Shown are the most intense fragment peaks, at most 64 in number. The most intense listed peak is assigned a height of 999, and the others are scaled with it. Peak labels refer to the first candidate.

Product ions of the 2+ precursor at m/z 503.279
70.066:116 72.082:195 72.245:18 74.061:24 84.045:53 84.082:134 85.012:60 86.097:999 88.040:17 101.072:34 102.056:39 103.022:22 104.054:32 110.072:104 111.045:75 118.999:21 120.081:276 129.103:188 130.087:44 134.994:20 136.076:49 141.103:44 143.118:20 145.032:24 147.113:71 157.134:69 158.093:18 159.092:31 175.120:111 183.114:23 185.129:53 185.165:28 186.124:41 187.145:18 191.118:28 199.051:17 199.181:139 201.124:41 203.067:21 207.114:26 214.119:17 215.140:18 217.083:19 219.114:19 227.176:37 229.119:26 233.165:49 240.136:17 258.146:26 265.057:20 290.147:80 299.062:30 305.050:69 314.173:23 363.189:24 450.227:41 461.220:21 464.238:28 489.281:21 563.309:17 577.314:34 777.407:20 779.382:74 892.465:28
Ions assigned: 84.045 imm E-H2O | 84.082 imm K-NH3 | 86.097 imm L/I | 102.056 imm E | 129.103 y1-H2O | 130.087 y1-NH3 | 147.113 y1 | 199.181 a2 | 227.176 b2 | 258.146 y2-H2O | 363.189 y3 | 450.227 y4 | 563.309 y5 | 779.382 y7 | 892.465 y8
Matches:
1) ILSELSSEK	99%
Mods: none
Monoisotopic mass: 1004.5390 Da
Explained intensity: 47%
Cleavages seen: 6 of 8
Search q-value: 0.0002
Stretches of unproven order: S3-E4, S7-E8

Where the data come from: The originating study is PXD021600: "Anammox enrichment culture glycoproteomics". Species listed for the study: Candidatus Kuenenia stuttgartensis and Candidatus Brocadia sapporoensis. Recorded for this sample: material: enrichment culture biomass. Peptides were generated by digestion with trypsin. Fragmentation: HCD; instrument: Q Exactive.